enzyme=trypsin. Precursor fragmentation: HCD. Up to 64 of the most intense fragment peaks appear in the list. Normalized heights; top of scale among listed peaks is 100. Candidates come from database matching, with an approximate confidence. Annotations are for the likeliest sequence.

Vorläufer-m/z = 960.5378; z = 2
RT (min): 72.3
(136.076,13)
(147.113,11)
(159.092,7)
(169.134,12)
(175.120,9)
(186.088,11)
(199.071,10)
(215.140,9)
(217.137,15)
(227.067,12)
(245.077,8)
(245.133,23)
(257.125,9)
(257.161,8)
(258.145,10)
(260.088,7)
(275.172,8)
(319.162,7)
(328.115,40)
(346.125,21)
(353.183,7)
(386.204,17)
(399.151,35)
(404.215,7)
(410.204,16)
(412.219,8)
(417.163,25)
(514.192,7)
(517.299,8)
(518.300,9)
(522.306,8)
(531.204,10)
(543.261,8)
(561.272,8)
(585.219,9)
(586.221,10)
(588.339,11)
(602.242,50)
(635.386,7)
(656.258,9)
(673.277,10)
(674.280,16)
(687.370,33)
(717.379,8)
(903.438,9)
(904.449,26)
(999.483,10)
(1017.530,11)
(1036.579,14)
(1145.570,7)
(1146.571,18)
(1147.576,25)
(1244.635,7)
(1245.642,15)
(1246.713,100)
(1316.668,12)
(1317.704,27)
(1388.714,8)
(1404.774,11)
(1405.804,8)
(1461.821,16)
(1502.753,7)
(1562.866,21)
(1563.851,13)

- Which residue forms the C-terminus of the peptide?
  Arginine (R)

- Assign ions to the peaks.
  175.120: y1; 522.306: y4; 635.386: y5; 1036.579: y9; 1246.713: y11; 1404.774: y13; 1461.821: y14; 1562.866: y15; 245.133: b2; 257.161: y2-NH3; 217.137: a2

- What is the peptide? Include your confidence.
  LMITGSAPLSTNVLTFVR
Match probability: 99%

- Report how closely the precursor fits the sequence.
  The calculated value is m/z 960.5348, and the resulting error is +3.1 ppm.